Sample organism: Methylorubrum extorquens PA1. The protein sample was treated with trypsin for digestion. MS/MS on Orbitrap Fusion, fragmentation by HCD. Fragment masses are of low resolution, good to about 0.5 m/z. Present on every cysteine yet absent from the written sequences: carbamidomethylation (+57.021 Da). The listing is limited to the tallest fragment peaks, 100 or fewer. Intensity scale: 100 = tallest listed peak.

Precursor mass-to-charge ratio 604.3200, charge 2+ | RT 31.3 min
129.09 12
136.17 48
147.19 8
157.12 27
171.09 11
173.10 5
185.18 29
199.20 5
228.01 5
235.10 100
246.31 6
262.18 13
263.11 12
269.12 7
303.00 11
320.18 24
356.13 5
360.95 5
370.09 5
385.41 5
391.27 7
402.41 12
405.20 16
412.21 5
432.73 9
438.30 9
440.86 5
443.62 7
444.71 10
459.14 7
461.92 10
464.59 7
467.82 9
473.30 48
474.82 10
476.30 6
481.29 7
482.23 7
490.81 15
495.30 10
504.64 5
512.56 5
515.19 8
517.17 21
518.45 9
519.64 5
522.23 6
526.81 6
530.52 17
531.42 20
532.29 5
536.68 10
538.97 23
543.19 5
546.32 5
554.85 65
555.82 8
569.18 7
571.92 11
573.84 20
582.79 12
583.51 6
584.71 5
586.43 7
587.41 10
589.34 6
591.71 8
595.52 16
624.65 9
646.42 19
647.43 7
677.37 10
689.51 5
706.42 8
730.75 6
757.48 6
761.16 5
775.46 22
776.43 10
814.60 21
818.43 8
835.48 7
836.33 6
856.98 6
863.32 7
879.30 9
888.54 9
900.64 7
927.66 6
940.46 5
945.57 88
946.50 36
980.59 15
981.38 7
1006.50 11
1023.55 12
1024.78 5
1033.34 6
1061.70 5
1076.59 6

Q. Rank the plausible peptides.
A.
- VYGLEDERVK (99%)

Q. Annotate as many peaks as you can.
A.
mz,ion
235.10,a2
945.57,y8
554.85,y9++
136.17,imm. Y
473.30,y8++
946.50,y8 iso1
320.18,b3
775.46,y6
531.42,y4
646.42,y5
595.52,precursor-H2O++
129.09,y1-H2O
402.41,y3
776.43,y6 iso1
677.37,b6
888.54,y7
147.19,y1
647.43,y5 iso1
757.48,y6-H2O
246.31,y2
532.29,y4 iso1
1061.70,b9

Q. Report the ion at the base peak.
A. At m/z 235.10: a2, corresponding to the first 2 residues (VY), charge 1+, minus CO.

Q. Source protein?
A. Glutamate synthase [NADPH] large chain (gltB, A0AAX3WCW4), residues 210 to 219 (not unique: other genes encoding it, 1).

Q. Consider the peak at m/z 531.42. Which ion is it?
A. m/z 531.42 is due to y4, that is, the last 4 residues (ERVK), charge 1+.